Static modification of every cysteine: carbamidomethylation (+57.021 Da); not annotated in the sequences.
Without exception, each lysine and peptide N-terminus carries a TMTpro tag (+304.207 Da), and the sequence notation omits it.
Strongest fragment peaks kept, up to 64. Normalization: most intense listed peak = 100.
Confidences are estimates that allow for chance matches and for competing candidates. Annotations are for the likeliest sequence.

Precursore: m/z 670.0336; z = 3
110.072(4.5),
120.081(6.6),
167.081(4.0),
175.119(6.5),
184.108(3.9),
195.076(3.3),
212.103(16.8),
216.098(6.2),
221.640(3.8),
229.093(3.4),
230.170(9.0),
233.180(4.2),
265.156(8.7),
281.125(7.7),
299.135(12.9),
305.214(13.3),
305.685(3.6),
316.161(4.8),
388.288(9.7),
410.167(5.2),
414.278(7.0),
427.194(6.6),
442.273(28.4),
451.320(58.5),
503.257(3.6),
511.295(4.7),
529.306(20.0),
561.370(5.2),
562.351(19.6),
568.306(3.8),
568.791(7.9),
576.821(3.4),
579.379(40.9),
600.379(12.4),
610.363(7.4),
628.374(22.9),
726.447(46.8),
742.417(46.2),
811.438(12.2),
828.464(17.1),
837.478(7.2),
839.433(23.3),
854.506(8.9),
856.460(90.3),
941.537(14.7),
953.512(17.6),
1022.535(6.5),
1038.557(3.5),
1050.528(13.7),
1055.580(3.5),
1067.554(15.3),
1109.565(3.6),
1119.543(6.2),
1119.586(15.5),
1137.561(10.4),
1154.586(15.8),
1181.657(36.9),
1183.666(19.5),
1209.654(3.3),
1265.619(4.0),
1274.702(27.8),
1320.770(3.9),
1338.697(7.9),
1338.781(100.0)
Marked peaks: 110.072 = immonium H; 120.081 = immonium F; 184.108 = int(NP-CO); 212.103 = int(NP); 216.098 = int(SQ); 221.640 = b1²⁺; 229.093 = int(NN); 265.156 = b2²⁺; 281.125 = int(PNS-H2O); 299.135 = int(PNS); 305.214 = cleaved tag; 305.685 = b3-H2O²⁺; 414.278 = a1; 427.194 = int(PNSQ); 442.273 = b1; 451.320 = y1; 511.295 = b2-H2O; 529.306 = b2; 561.370 = y2-H2O; 562.351 = y2-NH3; 568.306 = y7-NH3²⁺; 568.791 = b8-H2O²⁺; 576.821 = y7²⁺; 579.379 = y2; 600.379 = a3; 610.363 = b3-H2O; 628.374 = b3; 726.447 = y3; 742.417 = b4; 828.464 = a5; 837.478 = y4-NH3; 839.433 = b5-NH3; 854.506 = y4; 856.460 = b5; 941.537 = y5; 953.512 = b6; 1038.557 = y6-NH3; 1050.528 = b7-NH3; 1055.580 = y6; 1067.554 = b7; 1137.561 = b8-NH3; 1154.586 = b8; 1265.619 = b9-NH3
Candidates: {"HSVNNPNSQFQK": "secure"}
Theoretical neutral mass: 2007.0783 Da
Precursor mass error: +0.3 ppm
Share of listed intensity explained: 70%
From protein: Sterol carrier protein 2 (SCP2, A0A9F2WCJ2)
Residues: 188-199
Neutral mass: 2007.079 Da
Stretches of unproven order: none

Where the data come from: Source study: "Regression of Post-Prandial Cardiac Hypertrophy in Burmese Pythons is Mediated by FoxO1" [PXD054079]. Taxon: Python bivittatus. Conditions of this sample: material: heart ventricle tissue; mixed: pooled feeding timepoints (TMT multiplex). Digestion enzyme: trypsin. Source instrument: Q Exactive HF-X. Charge deconvolution was applied to those fragments whose charge was readable.